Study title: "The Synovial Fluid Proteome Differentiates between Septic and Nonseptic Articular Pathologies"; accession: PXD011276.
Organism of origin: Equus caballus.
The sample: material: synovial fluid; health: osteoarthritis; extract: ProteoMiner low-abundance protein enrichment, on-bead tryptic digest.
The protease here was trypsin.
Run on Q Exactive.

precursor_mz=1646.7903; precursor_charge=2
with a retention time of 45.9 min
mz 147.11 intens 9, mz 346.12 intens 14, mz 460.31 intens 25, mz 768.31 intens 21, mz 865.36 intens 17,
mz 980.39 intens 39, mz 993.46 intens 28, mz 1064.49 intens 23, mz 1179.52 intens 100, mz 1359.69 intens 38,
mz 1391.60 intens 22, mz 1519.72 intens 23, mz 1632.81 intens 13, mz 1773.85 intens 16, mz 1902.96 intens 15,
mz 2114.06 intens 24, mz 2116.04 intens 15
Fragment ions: y1 +K = 147.11, y4 +TLV = 460.31, y12 = 1359.69, y13 +C(cam) = 1519.72, y14 +L = 1632.81, y19 = 2114.06, b10 = 993.46, b11 +A = 1064.49, b12 +D = 1179.52, b14 +PD = 1391.60, b18 = 1773.85, int(GC(cam)Q) = 346.12
First choice: KAPDAGGC(cam)VHADPDLGVLC(cam)PTGC(cam)QLQDTLVK (90%)
Modifications: carbamidomethylation on C8, carbamidomethylation on C19 and carbamidomethylation on C23
Chemical formula: C138H226N40O47S3
Calculated mass: 3291.5686 Da
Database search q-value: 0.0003
Source protein: Fibrinogen beta chain (FGB, F6PH38)
Protein positions: 92-122
Species: Equus caballus
Measured neutral mass: 3291.566 Da
Stretches of unproven order: K1-H10, P13-D14, L15-V17, P20-D27, T28-V30